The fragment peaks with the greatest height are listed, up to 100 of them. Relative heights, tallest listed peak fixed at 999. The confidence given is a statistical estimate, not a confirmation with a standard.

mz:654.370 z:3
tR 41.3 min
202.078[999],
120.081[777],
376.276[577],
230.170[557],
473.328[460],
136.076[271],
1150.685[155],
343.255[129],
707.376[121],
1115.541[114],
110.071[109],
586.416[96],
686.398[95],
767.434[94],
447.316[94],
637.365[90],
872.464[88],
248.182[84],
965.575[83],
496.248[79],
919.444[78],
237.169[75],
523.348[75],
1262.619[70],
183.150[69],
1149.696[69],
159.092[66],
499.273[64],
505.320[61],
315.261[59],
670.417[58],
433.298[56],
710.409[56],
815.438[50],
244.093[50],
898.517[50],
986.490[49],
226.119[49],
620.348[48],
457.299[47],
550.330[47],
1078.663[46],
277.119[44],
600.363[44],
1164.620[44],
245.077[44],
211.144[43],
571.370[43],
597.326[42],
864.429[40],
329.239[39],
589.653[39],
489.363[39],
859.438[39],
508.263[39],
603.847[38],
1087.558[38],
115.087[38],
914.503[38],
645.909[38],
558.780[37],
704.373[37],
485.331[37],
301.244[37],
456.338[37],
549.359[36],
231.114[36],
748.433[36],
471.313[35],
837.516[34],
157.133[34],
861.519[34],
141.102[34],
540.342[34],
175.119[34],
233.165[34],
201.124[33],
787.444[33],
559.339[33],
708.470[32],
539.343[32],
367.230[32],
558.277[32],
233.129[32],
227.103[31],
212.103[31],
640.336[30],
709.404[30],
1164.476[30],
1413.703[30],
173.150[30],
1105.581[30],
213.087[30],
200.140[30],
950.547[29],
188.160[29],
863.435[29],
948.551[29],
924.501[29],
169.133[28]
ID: (+229.16)-LLDDEGNEFILPK(+229.16) (99%)
Molecular formula: C84[13C]8H147N17[15N]2O27
Theoretical neutral mass: 1960.0923 Da
Explained intensity: 40%
Bonds covered: 12 of 12
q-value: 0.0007
Order not shown by the fragments: none
Fragment assignments: immonium F (120.081), tag ion (230.170), y2^2 (237.169), a1 (315.261), b1 (343.255), y1 (376.276), b2 (456.338), y2 (473.328), b3 (571.370), y3 (586.416), b4 (686.398), a5 (787.444), b5 (815.438), b6 (872.464), b7 (986.490), a8 (1087.558), b8 (1115.541), b9 (1262.619)

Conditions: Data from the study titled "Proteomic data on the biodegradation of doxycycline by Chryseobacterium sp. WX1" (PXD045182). Sample from Chryseobacterium sp. P567. The sample: strain: WX1; material: cells; time: 24 h; medium: doxycycline degradation medium. Proteolytic enzyme: trypsin. Acquired on Orbitrap Exploris 480 with HCD.